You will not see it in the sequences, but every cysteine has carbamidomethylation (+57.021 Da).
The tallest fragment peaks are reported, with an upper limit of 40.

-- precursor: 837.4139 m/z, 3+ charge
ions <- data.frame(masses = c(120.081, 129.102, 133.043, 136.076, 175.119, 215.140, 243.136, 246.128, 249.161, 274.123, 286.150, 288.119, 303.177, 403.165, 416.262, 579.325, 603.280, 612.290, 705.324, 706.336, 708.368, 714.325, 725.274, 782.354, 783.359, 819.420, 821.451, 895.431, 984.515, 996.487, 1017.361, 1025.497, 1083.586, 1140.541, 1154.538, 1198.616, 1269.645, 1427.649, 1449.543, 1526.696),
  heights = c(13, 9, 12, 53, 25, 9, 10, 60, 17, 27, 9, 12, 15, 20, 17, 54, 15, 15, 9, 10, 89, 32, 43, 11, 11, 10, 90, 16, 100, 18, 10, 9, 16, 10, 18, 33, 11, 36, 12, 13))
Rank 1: CLELEHLTGSTADVYLEYIQR
Posterior probability: 99%
Chemical formula: C110H172N28O37S | Calculated mass: 2509.2159 Da | Mass error: +1.6 ppm | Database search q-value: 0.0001 | From protein: Small ribosomal subunit protein uS10m (MRPS10, P82664) | Location: 142-162 | Protein's organism: Homo sapiens | Observed mass: 2509.220 Da
Peak annotations:
175.119,y1+
303.177,y2+
416.262,y3+
579.325,y4+
708.368,y5+
821.451,y6+
984.515,y7+
1083.586,y8+
1198.616,y9+
1269.645,y10+
274.123,b2+
403.165,b3+
782.354,b6+
895.431,b7+
996.487,b8+
1140.541,b10+
1427.649,b13+
714.325,b13++
286.150,y2-NH3+
612.290,b11-H2O++
705.324,b13-H2O++
133.043,a1+
246.128,a2+
215.140,internal LT
243.136,internal LE
288.119,internal TAD
136.076,immonium Y
783.359,b6+ iso1

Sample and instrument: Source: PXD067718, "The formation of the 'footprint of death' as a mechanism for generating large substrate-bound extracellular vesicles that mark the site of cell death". Sample species: Homo sapiens. Recorded for this sample: strain: A431; treatment: BH3-mimetic cocktail (ABT-737 plus S63845); dose: 2.5 µM ABT-737, 0.5 µM S63845. Cleavage enzyme: trypsin. Mass spectrometer Orbitrap Eclipse, fragmentation HCD.